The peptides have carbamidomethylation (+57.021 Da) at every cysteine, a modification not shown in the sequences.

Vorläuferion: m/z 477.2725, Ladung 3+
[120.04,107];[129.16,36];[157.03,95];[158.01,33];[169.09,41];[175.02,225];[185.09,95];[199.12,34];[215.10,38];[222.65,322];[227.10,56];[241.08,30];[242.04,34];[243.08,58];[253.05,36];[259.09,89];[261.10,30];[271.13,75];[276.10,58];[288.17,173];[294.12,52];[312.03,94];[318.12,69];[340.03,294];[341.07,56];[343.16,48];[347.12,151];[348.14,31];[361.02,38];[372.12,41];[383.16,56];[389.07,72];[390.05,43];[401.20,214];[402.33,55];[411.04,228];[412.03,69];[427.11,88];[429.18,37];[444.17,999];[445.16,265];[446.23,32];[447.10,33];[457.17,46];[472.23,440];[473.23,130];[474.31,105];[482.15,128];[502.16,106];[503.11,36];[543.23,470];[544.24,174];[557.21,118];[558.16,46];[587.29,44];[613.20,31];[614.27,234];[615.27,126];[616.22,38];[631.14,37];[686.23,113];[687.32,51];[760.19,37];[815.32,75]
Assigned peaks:
175.02  y1 +R
276.10  y2 +T
347.12  y3 +A
444.17  y4 +P
222.65  y4++
557.21  y5 +L
686.23  y6 +E
815.32  y7 +E
185.09  b2 +LA
502.16  b5 +LGF
259.09  y2-NH3
427.11  y4-NH3
614.27  y11-H2O++
157.03  a2 or y1-H2O
120.04  imm. F
445.16  y4 M+1
503.11  b5 M+1
558.16  y5 M+1
687.32  y6 M+1
Proposed sequence: LALGFLEELPATR
Chance of being right: 99%
Modified residues: none | Molecular formula: C66H108N16O19 | Precursor mass error: -1.4 ppm | Explained intensity: 45% | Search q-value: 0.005 | Protein's organism: Drosophila melanogaster | Residues whose order the peaks leave open: L1-A2, L3-F5

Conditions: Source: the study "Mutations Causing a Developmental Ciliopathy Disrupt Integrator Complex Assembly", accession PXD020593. Organisms in this study: Drosophila melanogaster and Homo sapiens. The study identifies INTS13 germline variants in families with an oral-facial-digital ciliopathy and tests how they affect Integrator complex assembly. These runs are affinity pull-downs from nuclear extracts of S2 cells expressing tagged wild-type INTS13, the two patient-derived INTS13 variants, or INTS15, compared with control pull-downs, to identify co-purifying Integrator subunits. Conditions of this sample: strain: S2. enzyme=trypsin. Source instrument: Orbitrap Fusion. Fragment tolerance: 0.5 m/z.